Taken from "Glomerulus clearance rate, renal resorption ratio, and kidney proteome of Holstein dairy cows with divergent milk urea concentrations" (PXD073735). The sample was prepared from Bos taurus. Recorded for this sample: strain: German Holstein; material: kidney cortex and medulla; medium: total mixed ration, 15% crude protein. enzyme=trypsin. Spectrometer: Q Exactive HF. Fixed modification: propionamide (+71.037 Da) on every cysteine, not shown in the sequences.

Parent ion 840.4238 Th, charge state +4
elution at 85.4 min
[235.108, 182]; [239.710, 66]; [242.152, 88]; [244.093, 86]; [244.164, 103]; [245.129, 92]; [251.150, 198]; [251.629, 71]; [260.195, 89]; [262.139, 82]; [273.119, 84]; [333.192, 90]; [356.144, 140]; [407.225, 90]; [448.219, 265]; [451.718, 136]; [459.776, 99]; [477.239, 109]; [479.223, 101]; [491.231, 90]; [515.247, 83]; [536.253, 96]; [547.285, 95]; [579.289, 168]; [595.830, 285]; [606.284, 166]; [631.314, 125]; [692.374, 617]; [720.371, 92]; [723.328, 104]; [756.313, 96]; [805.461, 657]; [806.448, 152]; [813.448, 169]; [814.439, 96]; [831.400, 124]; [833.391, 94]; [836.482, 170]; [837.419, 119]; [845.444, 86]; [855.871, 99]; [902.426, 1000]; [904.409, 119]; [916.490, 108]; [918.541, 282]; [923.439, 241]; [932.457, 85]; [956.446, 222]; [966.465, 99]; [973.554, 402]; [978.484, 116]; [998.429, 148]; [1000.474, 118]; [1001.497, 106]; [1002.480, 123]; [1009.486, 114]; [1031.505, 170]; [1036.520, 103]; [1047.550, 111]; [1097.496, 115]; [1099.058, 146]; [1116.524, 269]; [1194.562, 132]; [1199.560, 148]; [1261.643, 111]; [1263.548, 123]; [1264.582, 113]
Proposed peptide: LHGGVDILISNAAVSPFFGSLM[Oxidation]DVPEEVWDK [0.90]
Molecular formula: C153H232N36O47S | Mass error: +2.1 ppm | Matched intensity: 50% | Bond coverage: 14 of 30 | Protein's organism: Bos taurus | Neutral mass: 3357.666 Da
Labelled peaks: y2 at 262.139, y3 at 448.219, y4 at 547.285, y7 at 902.426, y7^2+ at 451.718, y8 at 1001.497, y9 at 1116.524, y10 at 1263.548, y16^2+ at 956.446, b2 at 251.150, b6 at 579.289, b7 at 692.374, b8 at 805.461, b9 at 918.541, b9^2+ at 459.776, b12^2+ at 595.830, y10-CH4SO at 1199.560, y12-H2O^2+ at 723.328, int(AAV) at 242.152, int(PF) at 245.129, int(SNA) at 273.119, int(PEE) at 356.144, int(PFFGS) at 536.253